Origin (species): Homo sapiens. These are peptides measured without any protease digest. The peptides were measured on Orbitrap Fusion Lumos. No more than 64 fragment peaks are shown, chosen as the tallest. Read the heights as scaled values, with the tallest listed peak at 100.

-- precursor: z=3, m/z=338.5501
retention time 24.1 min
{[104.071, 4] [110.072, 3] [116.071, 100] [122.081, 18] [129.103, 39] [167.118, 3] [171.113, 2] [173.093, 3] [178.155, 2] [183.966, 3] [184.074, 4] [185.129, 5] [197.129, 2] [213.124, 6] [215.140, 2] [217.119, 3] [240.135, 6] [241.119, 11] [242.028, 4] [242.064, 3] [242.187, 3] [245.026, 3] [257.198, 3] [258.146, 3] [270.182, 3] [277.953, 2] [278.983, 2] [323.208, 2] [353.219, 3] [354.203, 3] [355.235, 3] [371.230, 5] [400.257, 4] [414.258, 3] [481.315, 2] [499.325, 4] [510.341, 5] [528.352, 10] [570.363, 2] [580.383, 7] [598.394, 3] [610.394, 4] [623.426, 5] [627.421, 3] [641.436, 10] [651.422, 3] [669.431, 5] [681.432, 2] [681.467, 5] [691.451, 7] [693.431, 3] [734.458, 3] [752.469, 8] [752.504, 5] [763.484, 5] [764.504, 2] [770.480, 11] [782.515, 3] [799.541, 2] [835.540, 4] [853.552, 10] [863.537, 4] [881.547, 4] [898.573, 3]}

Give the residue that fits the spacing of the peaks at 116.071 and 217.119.
Difference 101.048, in line with threonine (T) (residue mass 101.048).

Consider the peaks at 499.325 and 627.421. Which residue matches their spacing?
Between the peaks lies a gap of 128.096, matching lysine (K), for which the residue mass is 128.095.

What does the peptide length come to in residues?
The peptide is 9 residues long.

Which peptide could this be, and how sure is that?
KEIKKVATP, confident

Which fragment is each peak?
  116.071 y1
  217.119 y2
  258.146 b2
  371.230 b3
  499.325 b4
  627.421 b5
  898.573 b8
  240.135 b2-H2O
  241.119 b2-NH3
  353.219 b3-H2O
  354.203 b3-NH3
  481.315 b4-H2O
  610.394 b5-NH3
  355.235 b6-NH3++
  881.547 b8-NH3
  400.257 int. KVAT